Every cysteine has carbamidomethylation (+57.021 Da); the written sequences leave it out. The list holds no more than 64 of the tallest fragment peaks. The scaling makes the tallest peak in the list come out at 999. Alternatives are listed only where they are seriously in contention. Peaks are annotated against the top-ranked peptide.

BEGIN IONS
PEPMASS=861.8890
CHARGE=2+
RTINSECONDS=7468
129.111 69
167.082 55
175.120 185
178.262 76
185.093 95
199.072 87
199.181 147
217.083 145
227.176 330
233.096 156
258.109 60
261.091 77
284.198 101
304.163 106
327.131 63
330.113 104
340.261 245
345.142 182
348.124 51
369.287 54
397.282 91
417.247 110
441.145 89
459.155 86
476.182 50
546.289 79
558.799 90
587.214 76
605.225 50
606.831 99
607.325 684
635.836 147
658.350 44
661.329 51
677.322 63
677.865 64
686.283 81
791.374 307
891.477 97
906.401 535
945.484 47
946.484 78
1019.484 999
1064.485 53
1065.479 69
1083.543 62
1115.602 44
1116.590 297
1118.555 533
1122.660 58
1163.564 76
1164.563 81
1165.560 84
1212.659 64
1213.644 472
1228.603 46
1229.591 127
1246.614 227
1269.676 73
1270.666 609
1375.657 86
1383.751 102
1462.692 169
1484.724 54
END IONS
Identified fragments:
y1 175.120
int(SE-18) 199.072
int(SE) 217.083
a2 233.096
int(EQ) 258.109
b2 261.091
y2 304.163
int(SEQ-18) 327.131
b3-18 330.113
int(SEQ) 345.142
b3 348.124
y3 417.247
b4-18 459.155
int(MSEQ) 476.182
y4 546.289
b5-18 587.214
b5 605.225
b6-18 686.283
y6 791.374
y7 906.401
y8 1019.484
y9 1118.555
y10-18 1228.603
y10-17 1229.591
y10 1246.614
y11 1375.657
y12 1462.692
Sequence: EMSEQVLDNMEIER [firm]
Mods: none | Formula: C69H115N19O28S2 | Monoisotopic mass: 1721.7600 Da | Share of listed intensity explained: 49% | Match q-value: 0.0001 | Organism: Rhizobium etli

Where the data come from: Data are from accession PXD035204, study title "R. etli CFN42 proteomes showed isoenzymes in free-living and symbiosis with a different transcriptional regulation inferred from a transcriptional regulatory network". Sample source (organism): Rhizobium etli CFN 42. Recorded for this sample: strain: CFN42; material: free-living cells; setting: free-living culture; time: 6 h growth; medium: minimal medium with ammonium chloride and succinate. Protein digestion was performed with trypsin. Mass spectrometer: LTQ. Fragmentation method: HCD.